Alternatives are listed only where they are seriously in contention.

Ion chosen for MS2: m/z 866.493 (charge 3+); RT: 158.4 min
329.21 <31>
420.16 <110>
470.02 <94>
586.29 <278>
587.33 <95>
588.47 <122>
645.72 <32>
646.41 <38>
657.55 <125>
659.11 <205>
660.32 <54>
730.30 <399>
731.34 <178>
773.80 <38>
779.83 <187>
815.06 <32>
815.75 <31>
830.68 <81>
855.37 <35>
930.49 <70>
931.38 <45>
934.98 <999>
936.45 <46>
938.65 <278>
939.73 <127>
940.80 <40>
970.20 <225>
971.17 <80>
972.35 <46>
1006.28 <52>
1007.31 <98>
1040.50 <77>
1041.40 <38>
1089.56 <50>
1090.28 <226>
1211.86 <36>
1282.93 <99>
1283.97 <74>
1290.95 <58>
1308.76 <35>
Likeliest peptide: [Acetyl]-M[Oxidation]ETPAAAPAAAPAVPAALPALAPIK[TMT6plex] (0.99)
Modified residues: acetylation on the N-terminus, oxidation on M1 and a TMT 6/10/11-plex tag on K25; Formula: C116[13C]4H198N27[15N]O33S; Monoisotopic mass: 2596.4501 Da; Matched intensity: 73%; Backbone bonds with an ion: 10 of 24; Protein: Lupus La protein (PAPYR_6910, A0ABQ8UE43); Location: 1-25; Order not fixed by the main ion series: M1-T3, P4-A6, P8-A10, P12-V14, P15-A17, P19-L21, P23-K25
Assigned peaks: 586.29 = y3 +PIK[TMT6plex], 657.55 = y4 +A, 329.21 = y4^2, 938.65 = y7 +PAL, 470.02 = y7^2, 1290.95 = y11, 779.83 = y14^2 +PAV, 815.06 = y15^2 +A, 934.98 = y18^2 +PAA, 970.20 = y19^2 +A, 1089.56 = y22^2 +PAA, 420.16 = b3 +[Acetyl]-M[Oxidation]ET, 659.11 = b6 +PAA, 730.30 = b7 +A, 1040.50 = b11, 773.80 = b17^2, 830.68 = b18^2 +L, 588.47 = b5 or y10-H2O^2, 587.33 = y3+i, 939.73 = y7+i

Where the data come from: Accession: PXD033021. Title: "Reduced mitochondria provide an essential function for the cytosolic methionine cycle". This one is from Paratrimastix pyriformis. Conditions of this sample: material: cells; tmt channels: differential centrifugation subcellular fractions (LOPIT). Proteolysis: trypsin. Fragmentation was carried out by CID, with Orbitrap Fusion as the instrument. Expect fragment mass errors of up to 0.5 m/z.